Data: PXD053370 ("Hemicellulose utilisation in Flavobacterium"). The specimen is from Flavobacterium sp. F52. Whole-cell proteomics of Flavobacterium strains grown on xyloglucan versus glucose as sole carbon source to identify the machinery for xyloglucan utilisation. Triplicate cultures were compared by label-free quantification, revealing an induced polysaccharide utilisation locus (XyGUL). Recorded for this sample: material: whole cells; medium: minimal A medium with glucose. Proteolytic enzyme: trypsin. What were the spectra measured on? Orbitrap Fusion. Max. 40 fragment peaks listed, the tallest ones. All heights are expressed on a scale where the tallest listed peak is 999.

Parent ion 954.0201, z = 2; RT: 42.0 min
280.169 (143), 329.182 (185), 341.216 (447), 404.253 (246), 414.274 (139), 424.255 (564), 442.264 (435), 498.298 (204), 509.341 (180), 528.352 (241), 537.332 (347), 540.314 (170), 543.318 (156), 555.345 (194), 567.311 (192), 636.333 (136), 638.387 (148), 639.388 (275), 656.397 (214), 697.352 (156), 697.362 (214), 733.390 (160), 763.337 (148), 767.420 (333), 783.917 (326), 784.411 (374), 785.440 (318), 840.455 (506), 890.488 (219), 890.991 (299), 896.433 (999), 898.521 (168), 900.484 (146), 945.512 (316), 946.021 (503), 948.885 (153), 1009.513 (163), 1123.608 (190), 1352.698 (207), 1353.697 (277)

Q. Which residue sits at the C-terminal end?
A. Lysine [K].

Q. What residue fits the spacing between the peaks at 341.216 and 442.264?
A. For a gap of 101.048, the match is threonine (T), with residue mass 101.048.

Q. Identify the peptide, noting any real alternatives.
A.
  GAVITLTELLAEEYKEK | 0.99

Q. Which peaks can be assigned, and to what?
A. 896.43 y(7), 424.26 b(5)-18, 840.46 y(14)(2+), 946.02 p-17(2+)+i, 341.22 b(4), 442.26 b(5), 784.41 y(13)(2+)+i, 537.33 b(6)-18, 767.42 b(8)-18, 783.92 y(13)(2+), 785.44 b(8), 945.51 p-17(2+), 1353.70 y(11)+i, 404.25 y(3), 656.40 b(7), 1352.70 y(11), 555.35 b(6), 567.31 y(4), 898.52 b(9), 1009.51 y(8), 733.39 y(12)(2+), 638.39 b(7)-18

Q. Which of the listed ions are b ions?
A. b4, b5, b6, b7, b8 and b9.

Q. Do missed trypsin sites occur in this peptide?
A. 1 (after K15).

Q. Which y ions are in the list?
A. y3, y4, y7, y8, y11, y12, y13 and y14.

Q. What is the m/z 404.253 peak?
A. Peak at m/z 404.253, assigned y(3): the last 3 residues (KEK), charge 1+.